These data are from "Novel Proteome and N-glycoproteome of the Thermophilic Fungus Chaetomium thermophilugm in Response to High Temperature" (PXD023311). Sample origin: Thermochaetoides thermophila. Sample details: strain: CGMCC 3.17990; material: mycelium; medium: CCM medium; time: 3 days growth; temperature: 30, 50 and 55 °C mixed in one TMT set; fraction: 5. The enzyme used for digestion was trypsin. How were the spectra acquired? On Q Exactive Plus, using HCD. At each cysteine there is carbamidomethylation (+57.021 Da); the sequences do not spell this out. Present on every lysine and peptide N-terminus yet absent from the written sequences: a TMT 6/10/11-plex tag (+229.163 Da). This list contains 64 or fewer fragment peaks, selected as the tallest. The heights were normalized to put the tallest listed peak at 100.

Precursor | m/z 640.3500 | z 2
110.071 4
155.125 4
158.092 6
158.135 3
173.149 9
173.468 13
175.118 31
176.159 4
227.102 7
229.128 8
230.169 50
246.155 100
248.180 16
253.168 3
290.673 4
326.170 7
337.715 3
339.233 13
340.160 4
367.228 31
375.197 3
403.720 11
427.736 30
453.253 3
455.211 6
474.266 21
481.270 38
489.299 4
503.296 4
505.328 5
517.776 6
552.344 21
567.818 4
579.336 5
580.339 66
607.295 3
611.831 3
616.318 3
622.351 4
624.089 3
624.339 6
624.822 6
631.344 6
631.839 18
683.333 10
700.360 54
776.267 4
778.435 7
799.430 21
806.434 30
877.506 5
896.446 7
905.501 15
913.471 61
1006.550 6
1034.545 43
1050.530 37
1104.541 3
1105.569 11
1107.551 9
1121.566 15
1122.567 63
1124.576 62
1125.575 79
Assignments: 175.118: y(1) | 246.155: y(2) | 375.197: y(3) | 474.266: y(4) | 700.360: y(6) | 799.430: y(7) | 913.471: y(8) | 367.228: b(1) | 481.270: b(2) | 580.339: b(3) | 806.434: b(5) | 403.720: b(5)^2+ | 905.501: b(6) | 453.253: b(6)^2+ | 1034.545: b(7) | 517.776: b(7)^2+ | 158.092: y(1)-NH3 | 229.128: y(2)-NH3 | 683.333: y(6)-NH3 | 896.446: y(8)-NH3 | 339.233: a(1) | 552.344: a(3) | 778.435: a(5) | 877.506: a(6) | 1006.550: a(7) | 631.344: precursor-H2O^2+ | 631.839: precursor-NH3^2+ | 227.102: int PE | 326.170: int VPE | 455.211: int PEVE | 110.071: imm H | 230.169: tag ion
Proposed sequence: HNVPEVEAR
ID confidence: confident
PTMs: only the fixed ones
Calculated monoisotopic mass: 1278.6883 Da
Intensity explained: 63%
Backbone bonds with an ion: 7 of 8
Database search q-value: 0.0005
Source protein: ARP2/3 complex 20 kDa subunit-like protein (CTHT_0011590, G0S0X6)
Residues: 33-41
Taxon: Chaetomium thermophilum
Neutral mass: 1278.685 Da
Order taken from the database: P4-E5